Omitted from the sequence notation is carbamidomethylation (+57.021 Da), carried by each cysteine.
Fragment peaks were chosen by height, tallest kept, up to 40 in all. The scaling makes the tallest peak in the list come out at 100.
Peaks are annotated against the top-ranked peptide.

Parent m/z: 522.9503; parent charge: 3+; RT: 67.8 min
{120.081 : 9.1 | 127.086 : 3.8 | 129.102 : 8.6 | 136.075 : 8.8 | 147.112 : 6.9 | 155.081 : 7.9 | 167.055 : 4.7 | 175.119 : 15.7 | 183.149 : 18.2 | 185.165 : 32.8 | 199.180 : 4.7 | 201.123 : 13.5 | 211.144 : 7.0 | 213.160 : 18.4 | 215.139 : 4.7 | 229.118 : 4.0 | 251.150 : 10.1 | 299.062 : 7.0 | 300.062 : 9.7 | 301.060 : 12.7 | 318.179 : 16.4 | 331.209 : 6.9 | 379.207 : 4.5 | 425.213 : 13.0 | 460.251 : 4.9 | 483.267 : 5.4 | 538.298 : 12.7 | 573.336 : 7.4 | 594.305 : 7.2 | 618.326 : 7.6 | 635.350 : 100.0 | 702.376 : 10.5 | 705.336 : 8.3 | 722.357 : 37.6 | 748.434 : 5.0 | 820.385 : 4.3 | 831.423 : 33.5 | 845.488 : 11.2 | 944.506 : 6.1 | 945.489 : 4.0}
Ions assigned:
175.119 → y1 +R
425.213 → y3 +SY
538.298 → y4 +L
635.350 → y5 +P
318.179 → y5²⁺
748.434 → y6 +L
845.488 → y7 +P
251.150 → b2 +LH
379.207 → b3 +Q
594.305 → b5 +SQ
722.357 → b7 +AG
618.326 → y5-NH3
705.336 → b7-NH3
127.086 → internal-GP-CO
155.081 → internal-GP
183.149 → internal-PL-CO
201.123 → internal-LS
211.144 → internal-PL
136.075 → immonium Y
Best candidate: LHQSQAGPLPLSYR 0.99
Chemical formula: C70H111N21O20 | Monoisotopic mass: 1565.8314 Da | Precursor mass error: -1.5 ppm | Backbone bonds with an ion: 9 of 13 | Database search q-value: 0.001 | Species: Homo sapiens | Peptide ends: one end was not made by the enzyme | Order not shown by the fragments: L1-H2, S4-Q5, A6-G7, S12-Y13

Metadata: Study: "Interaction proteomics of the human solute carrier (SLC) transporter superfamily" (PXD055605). Species of origin: Homo sapiens. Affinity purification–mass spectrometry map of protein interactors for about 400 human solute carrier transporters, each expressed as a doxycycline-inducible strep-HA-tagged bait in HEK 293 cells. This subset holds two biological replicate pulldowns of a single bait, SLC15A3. Sample conditions: strain: HEK 293 Jump In T-REx; material: cells; genotype: overexpression of strep-HA-tagged SLC15A3; treatment: doxycycline induction; dose: 1 µg/mL doxycycline; time: 24 h induction; medium: high-glucose DMEM with 10% FBS; extract: StrepTactin affinity purification. Protein cleavage by trypsin. Instrument: Q Exactive; fragmentation: HCD.